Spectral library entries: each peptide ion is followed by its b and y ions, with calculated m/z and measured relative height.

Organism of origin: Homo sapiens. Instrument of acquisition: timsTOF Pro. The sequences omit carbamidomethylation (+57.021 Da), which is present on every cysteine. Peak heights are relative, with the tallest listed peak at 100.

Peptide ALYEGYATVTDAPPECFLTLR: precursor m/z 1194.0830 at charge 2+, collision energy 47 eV
697.319 [100] b6
768.356 [68] b7
1132.582 [94] y9
1184.547 [48] b11
1255.584 [74] b12
1318.646 [70] y11
1419.694 [78] y12

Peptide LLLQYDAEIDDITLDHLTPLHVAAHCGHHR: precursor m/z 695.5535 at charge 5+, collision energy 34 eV
227.175 [5] b2
449.237 [100] y3
468.318 [41] b4
473.215 [31] y8 2+
522.749 [47] y9 2+
591.278 [41] y10 2+
666.289 [26] y5
696.347 [50] y12 2+
746.408 [36] b6
746.871 [46] y13 2+
803.348 [23] y6
803.413 [25] y14 2+
817.445 [63] b7
871.942 [40] y15 2+
874.385 [21] y7
929.456 [30] y16 2+
945.422 [39] y8
946.488 [44] b8
1036.521 [37] y18 2+
1044.490 [31] y9
1093.063 [31] y19 2+
1181.549 [31] y10
1208.090 [40] y21 2+
1294.633 [31] y11
1492.734 [29] y13

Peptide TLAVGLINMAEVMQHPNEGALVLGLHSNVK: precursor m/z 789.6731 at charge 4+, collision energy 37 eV
385.245 [6] b4
442.266 [51] b5
555.350 [49] b6
754.421 [90] y7
774.431 [58] y15 2+
867.505 [19] y8
966.573 [37] y9
972.510 [61] y18 2+
1079.657 [39] y10
1086.565 [100] y20 2+
1122.084 [63] y21 2+
1187.604 [42] y22 2+
1386.220 [53] y26 2+

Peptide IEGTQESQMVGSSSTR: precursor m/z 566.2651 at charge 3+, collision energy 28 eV
243.134 [47] b2
450.231 [53] y4
537.263 [88] y5
594.284 [35] y6
648.796 [42] y12 2+
693.353 [62] y7
792.352 [100] y15 2+
1039.484 [26] y10
1296.585 [22] y12

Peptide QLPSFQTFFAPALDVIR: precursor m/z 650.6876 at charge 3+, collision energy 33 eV
392.240 [100] y7 2+
502.298 [46] y4
686.420 [23] y6
783.472 [64] y7
854.509 [36] y8
1001.578 [23] y9

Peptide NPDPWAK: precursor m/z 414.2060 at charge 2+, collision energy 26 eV
218.150 [23] y2
404.229 [37] y3
501.282 [100] y4
616.309 [22] y5
681.299 [19] b6
713.362 [25] y6

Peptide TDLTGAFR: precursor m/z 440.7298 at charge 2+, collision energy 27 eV
393.224 [32] y3
450.246 [76] y4
551.294 [100] y5
664.378 [30] y6
779.405 [36] y7

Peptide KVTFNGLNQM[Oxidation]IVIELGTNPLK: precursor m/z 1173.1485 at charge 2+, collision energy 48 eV
329.218 [51] b3
476.287 [52] b4
572.340 [55] y5
590.330 [77] b5
629.362 [73] y6
760.435 [55] b7
871.488 [100] y8
984.572 [51] y9
1002.537 [52] b9
1083.641 [18] y10

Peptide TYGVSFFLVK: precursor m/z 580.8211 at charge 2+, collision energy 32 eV
246.181 [11] y2
265.118 [29] b2
322.140 [23] b3
359.265 [9] y3
421.208 [9] b4
506.334 [28] y4
508.240 [17] b5
653.402 [24] y5
655.309 [6] b6
740.434 [14] y6
802.377 [5] b7
839.503 [19] y7
896.524 [100] y8
1014.529 [5] b9
1059.587 [6] y9

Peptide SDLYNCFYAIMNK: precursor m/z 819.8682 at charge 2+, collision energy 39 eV
392.196 [54] y3
505.280 [45] y4
576.317 [100] y5
593.257 [32] b5
739.381 [67] y6
753.287 [94] b6
886.449 [37] y7
1046.480 [36] y8
1160.523 [84] y9
1323.586 [37] y10

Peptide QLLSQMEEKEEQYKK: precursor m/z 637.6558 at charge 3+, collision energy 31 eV
566.330 [62] y4
605.801 [93] y9 2+
671.321 [100] y10 2+
735.351 [92] y11 2+
778.867 [83] y12 2+
824.415 [45] y6
830.408 [22] b7
835.409 [53] y13 2+
952.510 [37] y7
1341.635 [86] y10

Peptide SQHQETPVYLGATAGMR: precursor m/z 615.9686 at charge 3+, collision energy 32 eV
268.136 [21] y5 2+
353.157 [24] b3
356.156 [50] b6 2+
434.218 [31] y4
454.217 [42] b8 2+
481.215 [29] b4
535.266 [56] y5
535.749 [22] b9 2+
606.303 [52] y6
610.258 [34] b5
663.324 [100] y7
711.306 [72] b6
742.362 [31] b14 2+
776.408 [35] y8
907.427 [38] b8
939.472 [11] y9
1038.540 [30] y10
1070.490 [19] b9

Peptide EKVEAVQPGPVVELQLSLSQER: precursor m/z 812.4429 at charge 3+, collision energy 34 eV
258.145 [87] b2
304.162 [35] y2
432.220 [31] y3
518.277 [36] b10 2+
519.252 [47] y4
557.293 [42] b5
567.811 [56] b11 2+
601.822 [100] y10 2+
632.336 [57] y5
656.361 [48] b6
681.867 [49] b13 2+
719.368 [100] y6
738.409 [35] b14 2+
749.417 [46] y13 2+
784.420 [73] b7
802.438 [47] b15 2+
826.454 [75] y15 2+
832.452 [49] y7
858.980 [37] b16 2+
881.473 [12] b8
890.484 [40] y16 2+
902.496 [48] b17 2+
938.494 [40] b9
960.511 [61] y8
1002.554 [22] b19 2+
1066.583 [57] b20 2+
1073.595 [43] y9
1089.592 [25] y20 2+
1134.615 [18] b11
1202.638 [31] y10
1233.684 [42] b12
1301.706 [35] y11
1475.810 [25] b14